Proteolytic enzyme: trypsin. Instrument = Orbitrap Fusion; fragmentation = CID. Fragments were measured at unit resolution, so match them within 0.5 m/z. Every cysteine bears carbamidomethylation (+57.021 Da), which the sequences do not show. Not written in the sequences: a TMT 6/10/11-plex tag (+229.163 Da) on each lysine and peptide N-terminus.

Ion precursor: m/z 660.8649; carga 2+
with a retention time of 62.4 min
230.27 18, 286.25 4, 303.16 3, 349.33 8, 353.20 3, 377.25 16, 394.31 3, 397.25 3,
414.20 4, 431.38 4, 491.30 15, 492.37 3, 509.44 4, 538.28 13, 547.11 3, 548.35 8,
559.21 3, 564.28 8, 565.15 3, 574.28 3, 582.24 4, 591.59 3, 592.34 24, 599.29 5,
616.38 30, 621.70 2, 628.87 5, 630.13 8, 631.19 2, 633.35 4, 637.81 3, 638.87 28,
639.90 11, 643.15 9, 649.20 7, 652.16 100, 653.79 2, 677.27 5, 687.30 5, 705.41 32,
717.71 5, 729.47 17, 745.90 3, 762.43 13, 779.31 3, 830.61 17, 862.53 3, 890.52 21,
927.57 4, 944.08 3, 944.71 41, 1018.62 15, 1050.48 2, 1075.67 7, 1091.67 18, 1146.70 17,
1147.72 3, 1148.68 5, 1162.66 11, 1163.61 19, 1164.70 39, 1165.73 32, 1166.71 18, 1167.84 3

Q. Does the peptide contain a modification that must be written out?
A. Negative.

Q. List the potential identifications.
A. {"FNTIGQQGAR": 0.99}

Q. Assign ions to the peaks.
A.
- y3-17, 286.25
- y3, 303.16
- a1, 349.33
- b1, 377.25
- y4-17, 414.20
- y4, 431.38
- b2, 491.30
- b2 M+1, 492.37
- a3, 564.28
- b3-18, 574.28
- b3, 592.34
- y6-17, 599.29
- y6, 616.38
- precursor-18^2, 652.16
- b4, 705.41
- y7, 729.47
- b5, 762.43
- y8, 830.61
- a6, 862.53
- b6, 890.52
- y9-17, 927.57
- y9, 944.71
- b7, 1018.62
- b8, 1075.67
- b9, 1146.70
- b9 M+1, 1147.72

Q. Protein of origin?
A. Uncharacterized protein (PAPYR_4395, A0ABQ8UMX7), residues 246 to 255.

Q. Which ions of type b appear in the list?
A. b1, b2, b3, b4, b5, b6, b7, b8 and b9.

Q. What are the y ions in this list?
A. y3, y4, y6, y7, y8 and y9.

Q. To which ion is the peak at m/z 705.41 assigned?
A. What appears at m/z 705.41 is b4, namely the first 4 residues (FNTI), charge 1+.